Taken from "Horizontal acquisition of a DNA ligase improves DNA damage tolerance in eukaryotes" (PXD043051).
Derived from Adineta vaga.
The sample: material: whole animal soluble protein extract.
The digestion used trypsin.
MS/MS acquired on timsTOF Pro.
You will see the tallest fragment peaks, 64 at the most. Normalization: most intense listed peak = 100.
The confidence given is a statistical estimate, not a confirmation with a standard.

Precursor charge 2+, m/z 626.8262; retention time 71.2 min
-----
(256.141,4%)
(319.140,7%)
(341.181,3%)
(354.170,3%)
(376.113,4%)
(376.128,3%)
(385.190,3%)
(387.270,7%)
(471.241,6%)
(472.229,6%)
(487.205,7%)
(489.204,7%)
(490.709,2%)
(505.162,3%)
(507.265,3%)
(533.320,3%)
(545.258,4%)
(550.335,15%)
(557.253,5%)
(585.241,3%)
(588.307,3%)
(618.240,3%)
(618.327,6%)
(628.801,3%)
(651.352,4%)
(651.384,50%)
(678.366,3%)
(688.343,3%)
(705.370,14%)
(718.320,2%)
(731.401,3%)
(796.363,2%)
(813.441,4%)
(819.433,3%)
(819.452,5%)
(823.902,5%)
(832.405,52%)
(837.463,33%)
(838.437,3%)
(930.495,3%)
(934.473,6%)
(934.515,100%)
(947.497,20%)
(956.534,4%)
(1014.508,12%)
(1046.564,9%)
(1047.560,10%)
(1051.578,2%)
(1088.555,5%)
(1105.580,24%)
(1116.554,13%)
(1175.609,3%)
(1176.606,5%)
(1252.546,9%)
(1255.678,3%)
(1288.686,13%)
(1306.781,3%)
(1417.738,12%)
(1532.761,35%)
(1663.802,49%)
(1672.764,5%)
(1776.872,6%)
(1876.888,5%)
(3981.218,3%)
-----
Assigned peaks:
387.27 y3 +VLR
550.34 y4 +Y
651.38 y5 +T
837.46 y6 +W
934.52 y7 +P
1105.58 y9 +GN
319.14 b3 +FGN
819.45 y6-H2O
1088.56 y9-NH3
585.24 b5-NH3
385.19 int. PWT
Top hit: FGNPWTYVLR
Est. probability: 0.99
Lower-ranked matches: none in contention
PTMs: none
Calculated monoisotopic mass: 1251.6400 Da
Mass error: -1.8 ppm
Share of listed intensity explained: 38%
Backbone bonds with an ion: 6 of 9
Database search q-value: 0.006
Measured neutral mass: 1251.638 Da